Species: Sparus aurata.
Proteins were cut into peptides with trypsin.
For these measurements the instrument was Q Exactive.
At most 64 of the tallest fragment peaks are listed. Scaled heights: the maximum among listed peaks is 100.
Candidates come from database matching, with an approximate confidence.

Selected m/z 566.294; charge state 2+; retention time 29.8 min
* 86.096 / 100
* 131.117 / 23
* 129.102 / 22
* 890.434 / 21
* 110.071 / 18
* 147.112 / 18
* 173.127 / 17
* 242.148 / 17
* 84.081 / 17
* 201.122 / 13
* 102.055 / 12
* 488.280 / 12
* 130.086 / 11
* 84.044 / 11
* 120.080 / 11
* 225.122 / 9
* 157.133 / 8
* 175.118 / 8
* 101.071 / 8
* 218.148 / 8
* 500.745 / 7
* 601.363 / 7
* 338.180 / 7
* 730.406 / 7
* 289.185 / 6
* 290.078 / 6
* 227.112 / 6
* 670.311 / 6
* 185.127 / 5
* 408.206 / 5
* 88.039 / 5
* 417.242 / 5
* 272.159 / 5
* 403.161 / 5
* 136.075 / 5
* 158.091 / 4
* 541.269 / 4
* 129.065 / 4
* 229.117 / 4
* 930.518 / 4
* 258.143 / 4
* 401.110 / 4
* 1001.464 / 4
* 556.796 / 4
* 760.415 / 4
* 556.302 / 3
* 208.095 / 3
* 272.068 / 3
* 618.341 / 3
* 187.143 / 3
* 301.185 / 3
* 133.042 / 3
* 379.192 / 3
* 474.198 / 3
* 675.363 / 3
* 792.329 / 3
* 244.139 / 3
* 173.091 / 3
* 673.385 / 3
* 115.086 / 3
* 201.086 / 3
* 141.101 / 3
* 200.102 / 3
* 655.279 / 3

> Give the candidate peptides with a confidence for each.
LQC(+57.02)EIAQAAK (99%)

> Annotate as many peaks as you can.
147.112 is y1, 218.148 is y2, 289.185 is y3, 417.242 is y4, 488.280 is y5, 601.363 is y6, 301.185 is y6²⁺, 730.406 is y7, 890.434 is y8, 242.148 is b2, 129.102 is y1-H2O, 130.086 is y1-NH3, 201.122 is y2-NH3, 272.159 is y3-NH3, 1001.464 is y9-NH3, 500.745 is y9-H2O²⁺, 225.122 is b2-NH3, 157.133 is int(IA-CO), 185.127 is int(IA), 200.102 is int(AQ), 272.068 is int(C(+57.02)E-H2O), 290.078 is int(C(+57.02)E), 403.161 is int(C(+57.02)EI), 474.198 is int(C(+57.02)EIA), 84.044 is E-H2O immonium, 84.081 is K-NH3 immonium, 86.096 is L/I immonium, 101.071 is Q immonium, 102.055 is E immonium, 133.042 is C(cam) immonium

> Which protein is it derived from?
U4/U6 small nuclear ribonucleoprotein Prp3 (PRPF3, A0A671WNI9), residues 372 to 381.

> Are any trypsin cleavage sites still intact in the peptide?
Count: 0.

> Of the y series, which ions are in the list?
y1, y2, y3, y4, y5, y6, y7 and y8.

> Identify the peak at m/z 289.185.
m/z 289.185, ion y3, the last 3 residues (AAK), charge 1+.